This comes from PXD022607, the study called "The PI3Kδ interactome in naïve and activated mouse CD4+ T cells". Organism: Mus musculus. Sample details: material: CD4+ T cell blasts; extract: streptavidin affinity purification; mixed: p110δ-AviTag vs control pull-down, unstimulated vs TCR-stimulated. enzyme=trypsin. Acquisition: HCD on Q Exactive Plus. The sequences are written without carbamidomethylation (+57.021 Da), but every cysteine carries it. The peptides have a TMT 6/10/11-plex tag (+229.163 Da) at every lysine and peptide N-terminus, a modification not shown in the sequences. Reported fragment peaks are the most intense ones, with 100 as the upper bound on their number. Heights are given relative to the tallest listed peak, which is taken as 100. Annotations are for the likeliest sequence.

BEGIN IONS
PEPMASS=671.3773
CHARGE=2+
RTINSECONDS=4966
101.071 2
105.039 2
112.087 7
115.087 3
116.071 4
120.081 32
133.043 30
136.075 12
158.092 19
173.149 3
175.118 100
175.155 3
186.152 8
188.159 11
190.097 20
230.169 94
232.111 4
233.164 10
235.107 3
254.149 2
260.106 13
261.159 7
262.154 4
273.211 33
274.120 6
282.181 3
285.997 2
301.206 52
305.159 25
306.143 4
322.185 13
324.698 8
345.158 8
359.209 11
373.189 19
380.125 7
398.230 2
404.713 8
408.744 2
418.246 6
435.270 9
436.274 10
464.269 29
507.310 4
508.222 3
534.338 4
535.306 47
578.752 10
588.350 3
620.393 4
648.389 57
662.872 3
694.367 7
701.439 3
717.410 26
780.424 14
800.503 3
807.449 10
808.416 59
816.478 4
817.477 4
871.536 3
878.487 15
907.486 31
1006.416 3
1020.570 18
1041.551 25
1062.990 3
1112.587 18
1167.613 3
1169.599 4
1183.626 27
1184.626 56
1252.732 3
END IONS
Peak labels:
175.118 y1
322.185 y2
435.270 y3
534.338 y4
694.367 y5
807.449 y6
878.487 y7
1041.551 y8
301.206 b1
464.269 b2
535.306 b3
648.389 b4
808.416 b5
907.486 b6
1020.570 b7
158.092 y1-NH3
305.159 y2-NH3
418.246 y3-NH3
273.211 a1
436.274 a2
507.310 a3
620.393 a4
780.424 a5
232.111 internal CV-CO
233.164 internal LF-CO
235.107 internal YA
260.106 internal CV
261.159 internal LF
274.120 internal LC
345.158 internal ALC
373.189 internal LCV
508.222 internal YALC
112.087 immonium R-NH3
120.081 immonium F
133.043 immonium C(cam)
136.075 immonium Y
230.169 whole tag
Peptide candidates: {"AYALCVLFR": "99%"}
Modifications: only the fixed ones | Chemical formula: C60[13C]4H101N14[15N]O14S | Precursor error: -5.8 ppm | Matched intensity: 75% | Bonds covered: 8 of 8 | Source protein: Phosphatidylinositol 3,4,5-trisphosphate 5-phosphatase 1 (Inpp5d, Q9ES52) | Order not fixed by the main ion series: none